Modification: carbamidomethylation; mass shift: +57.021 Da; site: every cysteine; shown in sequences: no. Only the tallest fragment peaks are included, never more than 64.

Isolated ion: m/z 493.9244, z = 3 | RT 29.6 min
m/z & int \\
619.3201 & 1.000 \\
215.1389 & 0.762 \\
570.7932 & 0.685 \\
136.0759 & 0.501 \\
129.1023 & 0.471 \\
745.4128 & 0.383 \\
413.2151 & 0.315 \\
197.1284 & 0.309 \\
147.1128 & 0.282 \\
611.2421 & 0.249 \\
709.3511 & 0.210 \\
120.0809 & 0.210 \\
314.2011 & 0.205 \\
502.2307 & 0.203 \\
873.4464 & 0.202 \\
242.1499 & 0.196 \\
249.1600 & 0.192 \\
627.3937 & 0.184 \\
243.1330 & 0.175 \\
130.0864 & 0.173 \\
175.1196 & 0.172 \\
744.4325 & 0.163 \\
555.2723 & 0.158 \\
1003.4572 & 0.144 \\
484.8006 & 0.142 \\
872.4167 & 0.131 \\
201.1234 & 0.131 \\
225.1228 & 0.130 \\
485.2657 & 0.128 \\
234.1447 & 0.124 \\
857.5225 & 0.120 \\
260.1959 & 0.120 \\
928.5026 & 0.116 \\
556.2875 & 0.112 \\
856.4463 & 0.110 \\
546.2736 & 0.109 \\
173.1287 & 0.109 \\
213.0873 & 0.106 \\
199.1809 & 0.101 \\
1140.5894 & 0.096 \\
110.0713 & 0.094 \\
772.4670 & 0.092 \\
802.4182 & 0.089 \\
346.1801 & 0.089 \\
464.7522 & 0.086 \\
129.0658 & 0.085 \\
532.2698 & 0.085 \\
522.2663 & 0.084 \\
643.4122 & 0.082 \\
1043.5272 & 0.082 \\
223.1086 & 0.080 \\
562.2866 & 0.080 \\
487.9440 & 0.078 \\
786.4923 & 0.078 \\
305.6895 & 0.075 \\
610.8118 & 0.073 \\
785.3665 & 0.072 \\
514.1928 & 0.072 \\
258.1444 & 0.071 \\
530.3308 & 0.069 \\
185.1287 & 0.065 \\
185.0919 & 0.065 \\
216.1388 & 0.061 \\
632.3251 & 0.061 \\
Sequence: EIPPDWDQRPVK (confidence 0.99)
Elemental formula: C67H102N18O20; Precursor mass error: -0.3 ppm; Intensity explained: 48%; Bonds covered: 6 of 11; Measured neutral mass: 1478.751 Da
Explained peaks:
| m/z | ion |
|---|---|
| 129.1023 | y1-H2O |
| 130.0864 | y1-NH3 |
| 147.1128 | y1 |
| 215.1389 | a2 |
| 225.1228 | b2-H2O |
| 243.1330 | b2 |
| 305.6895 | y5-NH3²⁺ |
| 314.2011 | y5²⁺ |
| 413.2151 | y10³⁺ |
| 464.7522 | y7²⁺ |
| 514.1928 | internal-PDWD |
| 522.2663 | y8²⁺ |
| 562.2866 | y9-NH3²⁺ |
| 570.7932 | y9²⁺ |
| 610.8118 | y10-NH3²⁺ |
| 611.2421 | internal-PPDWD |
| 619.3201 | y10²⁺ |
| 627.3937 | y5 |
| 928.5026 | y7 |
| 1043.5272 | y8 |
| 1140.5894 | y9 |

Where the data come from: Which fragmentation method? HCD. The peptides are synthetic standards.